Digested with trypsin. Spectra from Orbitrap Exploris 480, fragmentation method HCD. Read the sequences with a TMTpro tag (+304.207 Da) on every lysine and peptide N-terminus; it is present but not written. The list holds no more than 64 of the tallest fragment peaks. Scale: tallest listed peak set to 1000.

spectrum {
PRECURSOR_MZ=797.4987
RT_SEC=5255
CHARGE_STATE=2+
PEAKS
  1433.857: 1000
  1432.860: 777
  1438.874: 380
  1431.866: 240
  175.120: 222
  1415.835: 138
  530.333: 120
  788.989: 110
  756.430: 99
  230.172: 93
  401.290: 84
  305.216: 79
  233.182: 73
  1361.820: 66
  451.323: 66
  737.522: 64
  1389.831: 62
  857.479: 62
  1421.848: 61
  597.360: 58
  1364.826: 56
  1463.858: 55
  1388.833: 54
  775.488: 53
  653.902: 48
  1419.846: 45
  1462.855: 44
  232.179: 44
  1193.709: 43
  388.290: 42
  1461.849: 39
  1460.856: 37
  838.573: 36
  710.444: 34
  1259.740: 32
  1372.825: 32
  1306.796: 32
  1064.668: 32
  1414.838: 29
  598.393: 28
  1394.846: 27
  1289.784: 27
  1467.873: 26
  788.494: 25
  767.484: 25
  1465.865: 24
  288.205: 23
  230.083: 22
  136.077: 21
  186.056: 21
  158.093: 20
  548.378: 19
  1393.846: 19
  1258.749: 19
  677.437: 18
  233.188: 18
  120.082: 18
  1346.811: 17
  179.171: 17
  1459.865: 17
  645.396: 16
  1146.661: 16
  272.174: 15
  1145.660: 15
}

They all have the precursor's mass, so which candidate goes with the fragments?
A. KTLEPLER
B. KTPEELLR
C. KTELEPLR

Candidate B.

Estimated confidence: confident
Identified fragments: y1-NH3 = 158.093; y1 = 175.120; y2 = 288.205; intact tag = 305.216; y3 = 401.290; y4 = 530.333; b5^2 = 597.360; b6^2 = 653.902; b7^2 = 710.444; b1 = 737.522; y6 = 756.430; prec-H2O^2 = 788.494; prec-NH3^2 = 788.989; b2 = 838.573; y7 = 857.479; b4 = 1064.668; b5 = 1193.709; b6 = 1306.796